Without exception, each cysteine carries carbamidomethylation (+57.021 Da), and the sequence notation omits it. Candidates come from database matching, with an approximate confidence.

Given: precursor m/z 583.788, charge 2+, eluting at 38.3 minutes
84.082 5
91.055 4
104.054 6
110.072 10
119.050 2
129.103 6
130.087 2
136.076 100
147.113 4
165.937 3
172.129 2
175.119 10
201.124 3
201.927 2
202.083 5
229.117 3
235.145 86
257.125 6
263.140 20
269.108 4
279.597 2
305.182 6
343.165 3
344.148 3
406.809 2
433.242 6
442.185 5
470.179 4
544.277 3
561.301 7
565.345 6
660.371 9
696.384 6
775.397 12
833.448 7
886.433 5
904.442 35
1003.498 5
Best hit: YVEDVQQSAK
P(correct): 99%
Other candidates: n/a
PTMs: none
Calculated mass: 1165.5615 Da
Intensity explained: 79%
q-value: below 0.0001
Protein's organism: Leishmania tarentolae
Order not fixed by the main ion series: Y1-V2, S8-A9
Fragment assignments: 147.11: y1; 305.18: y3; 433.24: y4; 561.30: y5; 660.37: y6; 775.40: y7; 904.44: y8; 263.14: b2; 129.10: y1-H2O; 130.09: y1-NH3; 201.12: y2-NH3; 544.28: y5-NH3; 886.43: y8-H2O; 235.15: a2; 229.12: int(VE); 257.13: int(QQ); 343.17: int(DVQ); 344.15: int(VED); 84.08: Imm-K-NH3; 136.08: Imm-Y
Probable co-eluting peptide: GGSMHMYKVR/2 at m/z 583.28, with 175.12: y1; 202.08: b3; 565.35: y4; 696.38: y5; 833.45: y6

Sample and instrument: Organisms in this study: Leishmania tarentolae and Trypanosoma cruzi cruzi. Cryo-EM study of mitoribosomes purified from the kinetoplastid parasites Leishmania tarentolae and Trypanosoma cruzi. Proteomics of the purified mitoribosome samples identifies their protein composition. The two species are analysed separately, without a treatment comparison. Digestion enzyme: trypsin. The mass spectrometer was Q Exactive.